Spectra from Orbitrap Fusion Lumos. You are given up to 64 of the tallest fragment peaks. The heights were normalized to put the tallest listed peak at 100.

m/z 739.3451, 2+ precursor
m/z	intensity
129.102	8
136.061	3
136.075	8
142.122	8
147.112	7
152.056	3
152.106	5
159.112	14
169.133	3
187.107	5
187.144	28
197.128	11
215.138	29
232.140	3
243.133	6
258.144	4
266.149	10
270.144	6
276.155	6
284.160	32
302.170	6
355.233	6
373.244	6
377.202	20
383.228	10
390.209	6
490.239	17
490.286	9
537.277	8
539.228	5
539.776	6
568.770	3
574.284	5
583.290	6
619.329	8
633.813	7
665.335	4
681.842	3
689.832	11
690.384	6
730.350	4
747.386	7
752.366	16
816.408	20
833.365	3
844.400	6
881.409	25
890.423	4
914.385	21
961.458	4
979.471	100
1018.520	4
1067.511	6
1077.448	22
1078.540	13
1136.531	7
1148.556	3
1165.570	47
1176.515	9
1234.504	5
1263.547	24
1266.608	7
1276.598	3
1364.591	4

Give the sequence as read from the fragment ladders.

The 2+ precursor ion, m/z 739.3451, has neutral mass 1476.676 Da.

Reading from the C-terminal end, the y series starts at water plus a proton (19.018):
y1 147.112: +128.094 = K
y2 276.155: +129.043 = E
y3 377.202: +101.047 = T
y4 490.286: +113.084 = L/I
y5 619.329: +129.043 = E
y6 747.386: +128.057 = Q
y7 914.385: +166.999 = S(+79.97)
y8 1077.448: +163.063 = Y
y9 1176.515: +99.067 = V
y10 1263.547: +87.032 = S
y11 1364.591: +101.044 = T
From: last y ion; to: whole peptide (MH+); difference: 113.09 = L/I

b series, reading in from the N-terminus, initial value a proton (1.007):
b2 215.138: +214.131 = possibly L/I + T (order not shown)
b3 302.170: +87.032 = S

The peptide that matches is LTSVYS(ph)QELTEK, with a calculated mass of 1476.675 Da. Caveat: nothing in these steps tells L from I.

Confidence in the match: very high
Fragment assignments: 129.10 = y1-H2O+, 136.08 = immonium Y, 147.11 = y1+, 159.11 = internal SV-CO, 187.11 = internal SV, 187.14 = a2+, 197.13 = b2-H2O+, 215.14 = b2+, 243.13 = internal EL, 258.14 = y2-H2O+, 276.16 = y2+, 284.16 = b3-H2O+, 302.17 = b3+, 377.20 = y3+, 383.23 = b4-H2O+, 490.24 = y8-H3PO4++, 490.29 = y4+, 539.23 = y8++, 539.78 = y9-H3PO4++, 583.29 = y10-H3PO4++, 619.33 = y5+, 633.81 = y11-H3PO4++, 747.39 = y6+, 816.41 = y7-H3PO4+, 890.42 = b8-H3PO4+, 914.39 = y7+, 979.47 = y8-H3PO4+, 1077.45 = y8+, 1078.54 = y9-H3PO4+, 1165.57 = y10-H3PO4+, 1176.52 = y9+, 1263.55 = y10+, 1266.61 = y11-H3PO4+, 1364.59 = y11+